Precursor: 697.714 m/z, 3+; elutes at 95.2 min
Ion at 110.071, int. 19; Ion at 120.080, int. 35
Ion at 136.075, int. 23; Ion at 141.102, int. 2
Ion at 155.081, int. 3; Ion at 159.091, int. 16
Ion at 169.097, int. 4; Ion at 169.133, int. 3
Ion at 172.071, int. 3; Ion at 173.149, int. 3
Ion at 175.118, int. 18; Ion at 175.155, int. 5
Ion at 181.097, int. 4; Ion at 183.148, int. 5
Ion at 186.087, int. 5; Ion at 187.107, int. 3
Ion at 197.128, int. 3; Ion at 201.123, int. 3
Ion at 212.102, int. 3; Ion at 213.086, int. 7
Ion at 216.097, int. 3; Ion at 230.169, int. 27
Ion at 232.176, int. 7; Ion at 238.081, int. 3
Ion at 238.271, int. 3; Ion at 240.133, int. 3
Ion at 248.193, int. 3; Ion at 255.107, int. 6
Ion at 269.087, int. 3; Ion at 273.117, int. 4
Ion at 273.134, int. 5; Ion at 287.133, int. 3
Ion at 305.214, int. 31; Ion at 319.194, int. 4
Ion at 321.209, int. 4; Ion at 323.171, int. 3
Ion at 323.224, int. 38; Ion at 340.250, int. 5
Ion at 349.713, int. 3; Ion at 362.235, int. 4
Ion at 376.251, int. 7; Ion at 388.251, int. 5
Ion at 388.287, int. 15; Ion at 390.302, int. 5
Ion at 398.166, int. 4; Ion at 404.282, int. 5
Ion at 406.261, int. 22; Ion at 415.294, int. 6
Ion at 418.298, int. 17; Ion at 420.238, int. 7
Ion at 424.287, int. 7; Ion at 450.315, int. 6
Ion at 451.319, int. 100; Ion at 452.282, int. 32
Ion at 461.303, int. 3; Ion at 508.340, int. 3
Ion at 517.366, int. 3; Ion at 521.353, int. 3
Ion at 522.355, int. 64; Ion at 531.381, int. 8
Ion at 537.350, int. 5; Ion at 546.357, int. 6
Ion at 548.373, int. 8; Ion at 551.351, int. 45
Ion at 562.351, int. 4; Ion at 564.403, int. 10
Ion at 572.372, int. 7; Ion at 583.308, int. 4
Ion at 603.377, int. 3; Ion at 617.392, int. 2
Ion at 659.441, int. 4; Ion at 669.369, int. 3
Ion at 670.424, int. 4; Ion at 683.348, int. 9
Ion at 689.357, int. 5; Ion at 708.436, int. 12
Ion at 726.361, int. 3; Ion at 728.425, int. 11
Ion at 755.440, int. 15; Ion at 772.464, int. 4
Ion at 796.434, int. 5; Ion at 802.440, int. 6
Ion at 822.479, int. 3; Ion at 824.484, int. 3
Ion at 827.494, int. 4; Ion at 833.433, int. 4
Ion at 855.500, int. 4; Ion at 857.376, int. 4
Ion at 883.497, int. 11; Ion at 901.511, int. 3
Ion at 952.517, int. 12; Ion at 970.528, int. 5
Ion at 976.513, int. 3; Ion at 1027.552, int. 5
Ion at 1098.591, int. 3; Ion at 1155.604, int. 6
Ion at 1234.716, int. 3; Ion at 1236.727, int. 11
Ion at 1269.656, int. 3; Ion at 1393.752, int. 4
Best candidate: [TMTpro]-FVFGQSGAGNNWAK[TMTpro]
Assignment confidence: 99%
Modified residues: a TMTpro tag on the N-terminus and a TMTpro tag on K14
Calculated mass: 2090.1195 Da
Bonds covered: 12 of 13
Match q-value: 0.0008
Observed mass: 2090.120 Da
Order taken from the database: F3-G4
Annotation: 451.319: y1, 522.355: y2, 551.351: b2, 120.080: immonium F, 452.282: b1, 305.214: cleaved tag, 159.091: immonium W, 755.440: b4, 952.517: b6-H2O, 708.436: y3, 883.497: b5, 424.287: a1, 255.107: int. GQS-H2O, 1155.604: b9, 186.087: int. GQ, 1027.552: b7, 970.528: b6, 670.424: a3, 273.117: int. GQS, 855.500: a5, 822.479: y4, 1269.656: b10, 1098.591: b8, 976.513: y6-NH3, 172.071: int. GN, 216.097: int. QS

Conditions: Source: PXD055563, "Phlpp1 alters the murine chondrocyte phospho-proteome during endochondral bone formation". The sample material stems from Mus musculus. Sample conditions: material: chondrocytes; extract: total protein (unenriched); fraction: 10. Protein cleavage by trypsin. Which instrument? Orbitrap Fusion Lumos.